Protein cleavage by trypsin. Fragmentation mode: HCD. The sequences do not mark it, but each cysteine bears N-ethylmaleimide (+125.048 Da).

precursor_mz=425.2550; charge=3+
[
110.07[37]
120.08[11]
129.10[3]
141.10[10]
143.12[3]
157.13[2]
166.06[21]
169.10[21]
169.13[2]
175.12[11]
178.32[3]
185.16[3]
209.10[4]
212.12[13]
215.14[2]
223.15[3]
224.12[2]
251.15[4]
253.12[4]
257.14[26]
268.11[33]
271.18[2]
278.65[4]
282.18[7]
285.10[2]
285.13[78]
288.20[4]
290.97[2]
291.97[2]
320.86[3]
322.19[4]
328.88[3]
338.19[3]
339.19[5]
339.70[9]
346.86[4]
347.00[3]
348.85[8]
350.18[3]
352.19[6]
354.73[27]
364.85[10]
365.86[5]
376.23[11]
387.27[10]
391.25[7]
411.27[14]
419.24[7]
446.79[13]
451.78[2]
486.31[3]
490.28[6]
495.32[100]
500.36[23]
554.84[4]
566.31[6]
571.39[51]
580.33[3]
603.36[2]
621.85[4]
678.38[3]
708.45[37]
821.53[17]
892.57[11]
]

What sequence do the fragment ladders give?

The precursor is at m/z 425.2550, its charge is 3+, and its neutral mass is 1272.743 Da.

y series, reading in from the C-terminus, initial value water plus a proton (19.018):
y1 175.12: +156.10 = R
y2 288.20: +113.08 = L/I
y3 387.27: +99.07 = V
y4 500.36: +113.09 = L/I
y5 571.39: +71.03 = A
y6 708.45: +137.06 = H
y7 821.53: +113.08 = L/I
y8 892.57: +71.04 = A
Taking the last y ion from MH+ leaves 381.18 = a gap that this step does not resolve

b ions, from the N-terminus, starting at a proton (1.007):
b2 285.13: +284.12 = a gap (could be F + H, in either order)
b 566.31: +281.18 = a gap that this step does not resolve

Between the cleavages of b 285.13 and y 892.57, by the precursor mass: 97.06 = P

Reading, N- to C-terminus: <284.12>PALHALVLR (unresolved stretches are given as masses). Any L could be I.

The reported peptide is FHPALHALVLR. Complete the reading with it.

284.12: FH, 284.127 by calculation
Whole peptide: calculated 1272.746 Da, measured 1272.743.

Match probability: 99%
Ions assigned: [(495.32, "y9++"), (285.13, "b2+"), (571.39, "y5+"), (708.45, "y6+"), (110.07, "H immonium"), (354.73, "y6++"), (257.14, "a2+"), (500.36, "y4+"), (169.10, "internal PA"), (821.53, "y7+"), (411.27, "y7++"), (446.79, "y8++"), (120.08, "F immonium"), (892.57, "y8+"), (376.23, "y10+++"), (175.12, "y1+"), (387.27, "y3+"), (141.10, "internal PA-CO"), (419.24, "internal HPAL"), (282.18, "internal PAL"), (352.19, "b6++"), (490.28, "internal PALHA"), (566.31, "b5+"), (251.15, "internal LH"), (322.19, "internal ALH"), (288.20, "y2+"), (209.10, "internal HA"), (223.15, "internal LH-CO"), (271.18, "y2-NH3+"), (603.36, "internal PALHAL")]